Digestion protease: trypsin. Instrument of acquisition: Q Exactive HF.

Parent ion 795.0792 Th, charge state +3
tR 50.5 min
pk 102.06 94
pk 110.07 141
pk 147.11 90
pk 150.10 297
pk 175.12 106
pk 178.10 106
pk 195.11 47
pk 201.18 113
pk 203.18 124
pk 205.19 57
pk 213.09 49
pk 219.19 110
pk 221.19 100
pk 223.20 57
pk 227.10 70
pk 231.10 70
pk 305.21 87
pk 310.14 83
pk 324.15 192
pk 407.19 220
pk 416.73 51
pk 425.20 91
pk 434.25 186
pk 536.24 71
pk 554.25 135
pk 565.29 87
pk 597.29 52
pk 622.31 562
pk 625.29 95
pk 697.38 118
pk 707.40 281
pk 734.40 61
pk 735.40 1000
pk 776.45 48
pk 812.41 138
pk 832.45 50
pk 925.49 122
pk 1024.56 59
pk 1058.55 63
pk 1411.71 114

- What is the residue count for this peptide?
  Residue count: 16.

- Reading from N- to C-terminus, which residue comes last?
  Methionine, written M.

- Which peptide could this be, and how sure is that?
  [+304.2054]-EMGLPPETEAVLDK[+304.2054]DM (99%)

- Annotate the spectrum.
  y3 (697.38) | y4 (812.41) | y5 (925.49) | y6 (1024.56) | b1 (434.25) | b2 (565.29) | b3 (622.31) | b4 (735.40) | b5 (832.45) | b7 (1058.55) | a4 (707.40) | ET-H2O internal (213.09) | PE internal (227.10) | ET internal (231.10) | PPE internal (324.15) | PPETE internal (554.25) | LDK[+304.2054]D internal (776.45) | imm. E (102.06) | intact tag (305.21)

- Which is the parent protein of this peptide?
  Microtubule-associated protein (MAP4, A0A452EJF0), residues 425 to 440.

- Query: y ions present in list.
  y3, y4, y5 and y6.

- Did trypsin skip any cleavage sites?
  Yes, 1; the enzyme did not cut after K14.

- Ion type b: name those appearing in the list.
  b1, b2, b3, b4, b5 and b7.